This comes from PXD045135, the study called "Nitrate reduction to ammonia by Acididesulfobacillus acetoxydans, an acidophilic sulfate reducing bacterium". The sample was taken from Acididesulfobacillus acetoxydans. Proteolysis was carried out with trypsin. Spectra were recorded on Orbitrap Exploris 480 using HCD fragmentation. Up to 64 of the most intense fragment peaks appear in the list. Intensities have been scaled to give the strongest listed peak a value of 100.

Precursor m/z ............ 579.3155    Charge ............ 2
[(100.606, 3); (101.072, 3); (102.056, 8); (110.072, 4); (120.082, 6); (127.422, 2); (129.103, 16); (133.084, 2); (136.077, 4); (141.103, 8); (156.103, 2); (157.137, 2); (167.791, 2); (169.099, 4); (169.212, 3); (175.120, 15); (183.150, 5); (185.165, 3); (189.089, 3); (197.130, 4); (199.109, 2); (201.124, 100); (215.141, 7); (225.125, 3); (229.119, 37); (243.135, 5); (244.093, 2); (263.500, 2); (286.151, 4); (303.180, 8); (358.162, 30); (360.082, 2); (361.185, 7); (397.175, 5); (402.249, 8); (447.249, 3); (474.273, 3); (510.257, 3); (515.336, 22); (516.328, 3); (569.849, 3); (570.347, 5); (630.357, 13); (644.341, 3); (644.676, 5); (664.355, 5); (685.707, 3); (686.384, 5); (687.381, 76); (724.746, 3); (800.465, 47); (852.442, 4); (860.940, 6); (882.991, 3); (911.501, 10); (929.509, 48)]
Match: DIELGDLVQR [confident, 99%]
PTMs: none; Formula: C49H84N14O18; Calculated monoisotopic mass: 1156.6088 Da; Error: +6.6 ppm; Share of listed intensity explained: 75%; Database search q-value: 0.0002; Protein: UDP-N-acetyl-D-glucosamine 6-dehydrogenase (DEACI_0263, A0A8S0XUQ6); Position in protein: 77-86; Taxon: Acididesulfobacillus acetoxydans; Measured neutral mass: 1156.616 Da; Order not fixed by the main ion series: D1-I2
Annotation: Q immonium (101.07) | E immonium (102.06) | y1 (175.12) | a2 (201.12) | int IE-28 (215.14) | int IE-18 (225.13) | b2 (229.12) | int IE (243.14) | y2-17 (286.15) | y2 (303.18) | b3 (358.16) | y3 (402.25) | b5-18 (510.26) | y4 (515.34) | y5 (630.36) | y6 (687.38) | y7 (800.47) | y8-18 (911.50) | y8 (929.51)